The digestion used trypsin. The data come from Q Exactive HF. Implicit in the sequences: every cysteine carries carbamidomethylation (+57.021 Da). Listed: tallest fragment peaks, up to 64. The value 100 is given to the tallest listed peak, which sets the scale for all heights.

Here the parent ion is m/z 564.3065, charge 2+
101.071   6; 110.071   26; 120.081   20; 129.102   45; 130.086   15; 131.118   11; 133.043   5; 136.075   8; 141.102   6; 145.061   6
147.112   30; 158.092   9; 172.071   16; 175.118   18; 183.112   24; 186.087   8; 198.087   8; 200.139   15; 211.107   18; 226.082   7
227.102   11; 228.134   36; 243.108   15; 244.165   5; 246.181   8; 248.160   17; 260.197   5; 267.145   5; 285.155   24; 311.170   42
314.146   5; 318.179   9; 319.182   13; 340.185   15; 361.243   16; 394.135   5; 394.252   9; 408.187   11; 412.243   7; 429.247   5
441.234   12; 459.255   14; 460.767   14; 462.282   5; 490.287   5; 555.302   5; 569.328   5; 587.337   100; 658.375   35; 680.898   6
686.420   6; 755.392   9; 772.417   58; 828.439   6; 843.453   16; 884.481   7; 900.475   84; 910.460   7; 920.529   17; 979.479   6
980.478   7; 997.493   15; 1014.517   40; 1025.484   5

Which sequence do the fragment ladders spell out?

At charge 2+, a precursor m/z of 564.3065 gives a neutral mass of 1126.598 Da.

In the y series, reading runs from the C-terminus and begins at water plus a proton (19.018):
y1 147.112: +128.094 = K
y2 248.160: +101.048 = T
y3 361.243: +113.083 = L/I
y4 490.287: +129.044 = E
y5 587.337: +97.050 = P
y6 658.375: +71.038 = A
y7 772.417: +114.042 = N
y8 843.453: +71.036 = A
y9 900.475: +57.022 = G
y10 1014.517: +114.042 = N
Final y -> MH+: 113.09 = L/I

With a proton (1.007) as the starting point, the b ladder from the N-terminus reads:
b2 228.134: +227.127 = tentatively A + R, or L/I + N, or Q + V, order unknown
b3 285.155: +57.021 = G

The peptide matched here is INGANAPELTK; its mass is calculated as 1126.598 Da. Note that the steps do not separate L from I.

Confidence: 0.99
Peak assignments:
129.102	y1-H2O+
130.086	y1-NH3+
147.112	y1+
158.092	int AN-CO
172.071	int NG
186.087	int AN
200.139	a2+
211.107	b2-NH3+
227.102	int PE
228.134	b2+
243.108	int NGA
248.160	y2+
267.145	b3-H2O+
285.155	b3+
314.146	int GANA
340.185	int PEL
361.243	y3+
441.234	int PELT
490.287	y4+
555.302	precursor-H2O++
569.328	y5-H2O+
587.337	y5+
658.375	y6+
755.392	y7-NH3+
772.417	y7+
843.453	y8+
900.475	y9+
997.493	y10-NH3+
1014.517	y10+